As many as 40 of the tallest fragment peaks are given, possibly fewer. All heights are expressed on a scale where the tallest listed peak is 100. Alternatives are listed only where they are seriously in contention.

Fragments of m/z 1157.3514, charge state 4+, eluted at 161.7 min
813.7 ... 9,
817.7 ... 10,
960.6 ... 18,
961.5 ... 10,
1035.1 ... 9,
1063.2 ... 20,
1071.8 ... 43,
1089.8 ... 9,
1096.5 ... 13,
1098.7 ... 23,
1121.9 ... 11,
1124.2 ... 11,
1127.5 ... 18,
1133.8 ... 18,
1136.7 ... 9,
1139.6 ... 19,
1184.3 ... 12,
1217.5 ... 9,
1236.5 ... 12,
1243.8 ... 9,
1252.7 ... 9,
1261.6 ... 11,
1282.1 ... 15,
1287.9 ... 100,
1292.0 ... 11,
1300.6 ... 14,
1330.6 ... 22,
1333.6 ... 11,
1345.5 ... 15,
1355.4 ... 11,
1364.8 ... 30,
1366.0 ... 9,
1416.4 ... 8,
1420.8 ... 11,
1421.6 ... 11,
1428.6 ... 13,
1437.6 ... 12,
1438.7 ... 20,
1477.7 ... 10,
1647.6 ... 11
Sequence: VFDEFKPLVEEPQNLIKQNC[Carbamidomethyl]ELFEQLGEYKFQN[Deamidated]ALLVR [very weak, 35%] / VFDEFKPLVEEPQNLIKQNC[Carbamidomethyl]ELFEQLGEYKFQ[Deamidated]NALLVR [very weak, 25%] / VFDEFKPLVEEPQNLIKQNC[Carbamidomethyl]ELFEQ[Deamidated]LGEYKFQNALLVR [very weak, 10%] / VFDEFKPLVEEPQNLIKQN[Deamidated]C[Carbamidomethyl]ELFEQLGEYKFQNALLVR [very weak, 5%] / something unlisted [very weak, 25%]
Localization is not certain.
Measured neutral mass: 4625.376 Da
Peak labels, assuming the first:
813.7 ... 9 = unknown,
817.7 ... 10 = unknown,
960.6 ... 18 = unknown,
961.5 ... 10 = unknown,
1035.1 ... 9 = y17(2+),
1063.2 ... 20 = unknown,
1071.8 ... 43 = y9-18,
1089.8 ... 9 = y9,
1096.5 ... 13 = unknown,
1098.7 ... 23 = y27(3+),
1121.9 ... 11 = unknown,
1124.2 ... 11 = unknown,
1127.5 ... 18 = unknown,
1133.8 ... 18 = unknown,
1136.7 ... 9 = unknown,
1139.6 ... 19 = unknown,
1184.3 ... 12 = unknown,
1217.5 ... 9 = unknown,
1236.5 ... 12 = y20(2+),
1243.8 ... 9 = unknown,
1252.7 ... 9 = y10,
1261.6 ... 11 = unknown,
1282.1 ... 15 = unknown,
1287.9 ... 100 = y32(3+),
1292.0 ... 11 = unknown,
1300.6 ... 14 = y21(2+),
1330.6 ... 22 = y33(3+),
1333.6 ... 11 = b11,
1345.5 ... 15 = unknown,
1355.4 ... 11 = unknown,
1364.8 ... 30 = y22(2+),
1366.0 ... 9 = unknown,
1416.4 ... 8 = unknown,
1420.8 ... 11 = y12-18,
1421.6 ... 11 = y12-18 M+1,
1428.6 ... 13 = unknown,
1437.6 ... 12 = unknown,
1438.7 ... 20 = y12,
1477.7 ... 10 = y24(2+),
1647.6 ... 11 = y27(2+)

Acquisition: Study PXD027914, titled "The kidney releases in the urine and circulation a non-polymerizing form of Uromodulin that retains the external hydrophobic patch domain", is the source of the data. The sample under study is from Homo sapiens. Recorded for this sample: method: Orbitrap Fusion Lumos, trypsin digest, CID. Protease for the digest: trypsin. Fragmented using CID. Fragment masses are of low resolution, good to about 0.5 m/z.